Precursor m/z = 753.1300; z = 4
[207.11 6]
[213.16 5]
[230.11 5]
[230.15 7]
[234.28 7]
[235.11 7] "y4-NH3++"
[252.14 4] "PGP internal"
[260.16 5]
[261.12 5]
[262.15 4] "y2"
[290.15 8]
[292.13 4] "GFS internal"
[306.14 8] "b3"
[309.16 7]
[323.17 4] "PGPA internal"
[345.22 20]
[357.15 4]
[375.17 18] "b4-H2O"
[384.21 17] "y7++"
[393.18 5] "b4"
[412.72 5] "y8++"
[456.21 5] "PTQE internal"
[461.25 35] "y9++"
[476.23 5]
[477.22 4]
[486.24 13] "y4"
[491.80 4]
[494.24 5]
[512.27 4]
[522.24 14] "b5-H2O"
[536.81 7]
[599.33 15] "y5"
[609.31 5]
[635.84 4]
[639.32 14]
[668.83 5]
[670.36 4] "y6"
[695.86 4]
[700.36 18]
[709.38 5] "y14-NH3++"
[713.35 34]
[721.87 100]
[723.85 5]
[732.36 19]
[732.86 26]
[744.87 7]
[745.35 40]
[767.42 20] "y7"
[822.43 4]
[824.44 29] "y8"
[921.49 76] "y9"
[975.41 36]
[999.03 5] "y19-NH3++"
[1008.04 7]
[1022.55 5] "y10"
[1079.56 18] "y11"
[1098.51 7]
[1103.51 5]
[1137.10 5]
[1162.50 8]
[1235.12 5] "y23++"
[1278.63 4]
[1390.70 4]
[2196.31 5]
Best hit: TGFSFPTQEPRPQTQNLGTPGPALSHSR via the M+1 peak
Confidence: 90%
Modifications: none | Chemical formula: C131H202N40O42 | Protein: Vinexin (SORBS3, O60504) | Residues: 567-594 | Residues the ladder does not order: T1-F3, P6-L17, S25-H26, S27-R28

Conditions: Material from Homo sapiens was analysed. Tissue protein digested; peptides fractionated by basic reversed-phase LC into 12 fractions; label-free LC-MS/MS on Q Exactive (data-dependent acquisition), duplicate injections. Sample conditions: material: lung tissue; clinical group: lung squamous cell carcinoma tumor; method: label-free LC-MS/MS, Q Exactive, basic reversed-phase fractionation; fraction: bRPLC fraction 03. Enzyme: trypsin. Which fragmentation method? HCD.